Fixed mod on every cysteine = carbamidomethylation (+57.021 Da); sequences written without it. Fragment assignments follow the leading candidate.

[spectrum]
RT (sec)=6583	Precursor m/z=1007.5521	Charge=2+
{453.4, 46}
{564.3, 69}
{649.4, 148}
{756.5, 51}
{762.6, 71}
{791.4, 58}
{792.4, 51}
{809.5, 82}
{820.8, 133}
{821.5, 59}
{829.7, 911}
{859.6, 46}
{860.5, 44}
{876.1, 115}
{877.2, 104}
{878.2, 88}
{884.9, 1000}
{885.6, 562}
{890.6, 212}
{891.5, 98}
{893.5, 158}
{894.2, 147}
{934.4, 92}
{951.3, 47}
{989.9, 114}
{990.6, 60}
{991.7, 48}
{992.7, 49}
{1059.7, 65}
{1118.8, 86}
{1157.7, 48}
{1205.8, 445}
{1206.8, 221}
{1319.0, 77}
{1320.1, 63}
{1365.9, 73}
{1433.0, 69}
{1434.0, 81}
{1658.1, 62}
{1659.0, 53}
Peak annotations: 564.3 (b5-H2O), 649.4 (y5), 762.6 (y6), 791.4 (b7-H2O), 809.5 (b7), 820.8 (y14-H2O(2+)), 829.7 (y14(2+)), 884.9 (y15-H2O(2+)), 890.6 (y7), 891.5 (y7 iso1), 893.5 (y15(2+)), 951.3 (y16(2+)), 992.7 (b9-NH3), 1118.8 (y9), 1205.8 (y10), 1206.8 (y10 iso1), 1319.0 (y11), 1320.1 (y11 iso1), 1365.9 (b12), 1433.0 (y12), 1658.1 (y14), 1659.0 (y14 iso1)
Sequence: LDQPQNISIDKINQFLK (99%)
Modified residues: none
Calculated monoisotopic mass: 2013.0895 Da
Precursor mass error: +0.1 ppm
Explained intensity: 70%
Precursor neutral mass: 2013.090 Da
Stretches of unproven order: P4-Q5, I9-D10, N13-K17

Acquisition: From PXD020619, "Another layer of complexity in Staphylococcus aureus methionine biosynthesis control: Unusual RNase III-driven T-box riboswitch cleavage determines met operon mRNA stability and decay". Organism(s): Staphylococcus aureus subsp. aureus str. Newman. Glass-bead lysis, TCEP reduction, iodoacetamide alkylation, tryptic in-solution digest, C18 ZipTip desalting; nanoLC (20 cm C18, 180 min acetonitrile gradient) on Orbitrap Elite/Velos Pro, full scan at 60,000 resolution, top-20 CID MS/MS in ion trap. Digestion was done with trypsin. Ions fragmented via CID. Expect fragment mass errors of up to 0.5 m/z.